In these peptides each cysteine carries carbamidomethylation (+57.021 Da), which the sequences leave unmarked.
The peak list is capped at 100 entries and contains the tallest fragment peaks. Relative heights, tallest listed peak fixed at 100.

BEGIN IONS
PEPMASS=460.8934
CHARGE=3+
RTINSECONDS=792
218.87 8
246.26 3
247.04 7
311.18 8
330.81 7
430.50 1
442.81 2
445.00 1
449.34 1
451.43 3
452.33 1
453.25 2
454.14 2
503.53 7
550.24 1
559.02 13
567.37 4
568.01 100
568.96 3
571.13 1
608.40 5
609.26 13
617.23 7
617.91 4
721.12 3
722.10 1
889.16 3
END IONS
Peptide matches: {"FVETEDEREVK": "near certain, 99%"}
Modifications: none; Calculated mass: 1379.6569 Da; Precursor error: +1.1 ppm; Matched intensity: 73%; Bonds covered: 4 of 10; From protein: Pseudouridine synthase (Amuc_0242, B2UMD6); Residues: 299-309; Order not fixed by the main ion series: E3-D6, E7-E9, V10-K11
Assignments: 246.26 y2 +VK, 330.81 y5 2+ +ERE, 617.23 y10 2+, 247.04 b2 +FV, 721.12 b6, 559.02 y9-H2O 2+ or b9-H2O 2+, 568.01 y9 2+ or b9 2+, 609.26 b10-NH3 2+ or b10-H2O 2+, 722.10 b6 isotope

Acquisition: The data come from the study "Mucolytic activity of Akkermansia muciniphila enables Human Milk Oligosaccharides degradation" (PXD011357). Biological source: Akkermansia muciniphila ATCC BAA-835. Experimental condition: strain: Muc T (ATCC BAA-835); material: cells; genotype: wild type; medium: basal medium with 0.5% purified mucin; time: 15 h. Protease used: trypsin. How were the spectra acquired? On LTQ Orbitrap, using CID. Expect fragment mass errors of up to 0.5 m/z.